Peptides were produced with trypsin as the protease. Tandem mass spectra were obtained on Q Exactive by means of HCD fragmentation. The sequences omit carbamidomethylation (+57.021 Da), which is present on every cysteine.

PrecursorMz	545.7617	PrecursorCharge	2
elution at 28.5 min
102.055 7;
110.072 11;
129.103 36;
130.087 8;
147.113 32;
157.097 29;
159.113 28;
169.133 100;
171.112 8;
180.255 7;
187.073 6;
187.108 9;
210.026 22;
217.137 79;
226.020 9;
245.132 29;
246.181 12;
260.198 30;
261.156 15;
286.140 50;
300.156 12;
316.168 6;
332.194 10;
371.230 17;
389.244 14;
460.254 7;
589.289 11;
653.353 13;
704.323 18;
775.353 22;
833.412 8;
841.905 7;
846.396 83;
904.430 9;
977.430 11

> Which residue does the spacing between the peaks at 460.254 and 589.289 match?
The gap comes to 129.035. The residue that fits is glutamate (E), residue mass 129.043.

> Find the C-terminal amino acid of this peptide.
Lysine (K).

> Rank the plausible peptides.
LMAADEQANK
Posterior probability: 0.99

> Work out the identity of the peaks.
102.06,imm. E
129.10,y1-H2O+
130.09,y1-NH3+
147.11,y1+
187.07,internal AD
217.14,a2+
245.13,b2+
261.16,y2+
316.17,b3+
332.19,y3+
460.25,y4+
589.29,y5+
704.32,y6+
775.35,y7+
846.40,y8+
977.43,y9+

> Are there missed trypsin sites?
None present.

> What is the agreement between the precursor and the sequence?
The theoretical value, m/z 545.7635, yields a relative error of -3.3 ppm.